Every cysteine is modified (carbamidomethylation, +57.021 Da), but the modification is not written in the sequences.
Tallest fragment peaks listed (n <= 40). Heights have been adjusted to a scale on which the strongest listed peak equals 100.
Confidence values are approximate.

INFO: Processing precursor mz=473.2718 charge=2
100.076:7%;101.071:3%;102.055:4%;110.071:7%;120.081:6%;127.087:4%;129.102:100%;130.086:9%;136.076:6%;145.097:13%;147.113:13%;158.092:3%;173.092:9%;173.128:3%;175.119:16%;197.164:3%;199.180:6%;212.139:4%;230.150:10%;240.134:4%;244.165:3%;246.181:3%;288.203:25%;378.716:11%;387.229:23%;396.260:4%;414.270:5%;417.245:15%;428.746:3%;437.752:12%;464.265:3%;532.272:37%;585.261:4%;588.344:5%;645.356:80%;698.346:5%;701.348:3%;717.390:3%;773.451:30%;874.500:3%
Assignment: KLTDAELR (confidence 0.40); else KLTADELR (confidence 0.05)
The peaks leave doubt about the order of one residue pair.
Measured neutral mass: 944.529 Da
Peak assignments (first sequence):
102.06: imm. E
158.09: y1-NH3
175.12: y1
288.20: y2
417.25: y3
464.27: prec-H2O++

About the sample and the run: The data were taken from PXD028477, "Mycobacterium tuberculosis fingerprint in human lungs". The study's record names Homo sapiens and Mycobacterium tuberculosis H37Rv. The sample: material: exhaled breath condensate; extract: total protein, trypsin digest. Enzyme used for proteolysis: trypsin. The spectra were recorded on Q Exactive HF-X.